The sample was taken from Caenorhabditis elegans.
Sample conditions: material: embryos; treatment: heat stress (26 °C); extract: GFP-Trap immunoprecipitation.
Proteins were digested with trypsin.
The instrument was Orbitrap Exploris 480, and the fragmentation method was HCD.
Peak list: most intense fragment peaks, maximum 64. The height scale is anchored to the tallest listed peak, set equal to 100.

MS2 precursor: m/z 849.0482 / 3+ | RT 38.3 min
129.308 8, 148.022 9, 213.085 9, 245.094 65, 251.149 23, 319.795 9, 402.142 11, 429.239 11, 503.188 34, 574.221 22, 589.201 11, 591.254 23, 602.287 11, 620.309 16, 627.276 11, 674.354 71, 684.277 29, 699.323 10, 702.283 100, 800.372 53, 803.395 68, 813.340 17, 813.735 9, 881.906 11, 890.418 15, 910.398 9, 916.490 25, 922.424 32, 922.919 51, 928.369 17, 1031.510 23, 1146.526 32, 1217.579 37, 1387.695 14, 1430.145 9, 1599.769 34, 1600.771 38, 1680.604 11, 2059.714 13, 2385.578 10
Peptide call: LHC(+47.98)TAQPM(+15.99)PDGLADDIEGGTVNAR 80% or LHC(+47.98)TAQP(+15.99)MPDGLADDIEGGTVNAR 10%
From protein: Elongation factor 2 (eef-2, P29691) | Species: Caenorhabditis elegans | Observed mass: 2544.123 Da
Fragment annotation under the best match: 213.09 is internal PD, 245.09 is internal PM(+15.99), 251.15 is b2+, 402.14 is b3+, 503.19 is b4+, 574.22 is b5+, 627.28 is internal PM(+15.99)PDGL, 674.35 is y7+, 684.28 is b6-H2O+, 702.28 is b6+, 800.37 is y16++, 803.40 is y8+, 916.49 is y9+, 922.42 is y18++, 922.92 is y18++ isotope, 928.37 is b8-H2O+, 1031.51 is y10+, 1146.53 is y11+, 1217.58 is y12+, 1387.70 is y14+, 1599.77 is y16+, 1600.77 is y16+ isotope